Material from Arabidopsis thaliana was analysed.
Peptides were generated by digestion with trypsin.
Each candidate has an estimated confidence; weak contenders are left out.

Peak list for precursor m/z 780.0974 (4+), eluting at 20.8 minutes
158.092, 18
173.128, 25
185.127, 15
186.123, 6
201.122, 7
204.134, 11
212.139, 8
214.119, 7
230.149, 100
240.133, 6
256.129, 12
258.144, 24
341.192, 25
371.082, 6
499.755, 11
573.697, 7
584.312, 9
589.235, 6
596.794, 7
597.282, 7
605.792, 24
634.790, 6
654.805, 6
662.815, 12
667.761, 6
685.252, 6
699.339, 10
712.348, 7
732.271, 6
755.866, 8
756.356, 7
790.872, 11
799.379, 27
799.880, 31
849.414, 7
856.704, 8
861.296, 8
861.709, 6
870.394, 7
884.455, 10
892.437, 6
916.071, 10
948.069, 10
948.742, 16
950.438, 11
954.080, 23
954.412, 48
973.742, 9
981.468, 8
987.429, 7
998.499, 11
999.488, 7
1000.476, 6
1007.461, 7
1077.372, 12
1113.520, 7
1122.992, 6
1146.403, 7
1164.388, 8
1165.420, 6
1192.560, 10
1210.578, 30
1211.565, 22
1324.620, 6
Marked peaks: 186.12: y2-H2O, 204.13: y2, 214.12: internal VN, 230.15: a2, 240.13: b2-H2O, 258.14: b2, 341.19: y3, 499.76: y9 2+, 584.31: y5, 596.79: y11-H2O 2+, 597.28: y11-NH3 2+, 605.79: y11 2+, 662.82: y12 2+, 667.76: b11 2+, 699.34: y6, 712.35: y13 2+, 755.87: y14 2+, 790.87: y15-NH3 2+, 799.38: y15 2+, 799.88: y15 2+ M+1, 861.71: y24 3+, 884.46: y8, 892.44: y17 2+, 916.07: y25 3+, 954.08: y26 3+, 954.41: y26 3+ M+1, 981.47: y9-NH3, 998.50: y9, 1000.48: y19 2+, 1113.52: y10, 1192.56: y11-H2O, 1210.58: y11, 1324.62: y12
Candidates:
1. [Carbamidomethyl]-TVNYDSHDETDSVSSVNPDNGKDKDHGK, toss-up, 60%
2. TVNYDSH[Carbamidomethyl]DETDSVSSVNPDNGKDKDHGK, long shot, 5%
3. something else, long shot, 35%
The site of the modification is ambiguous.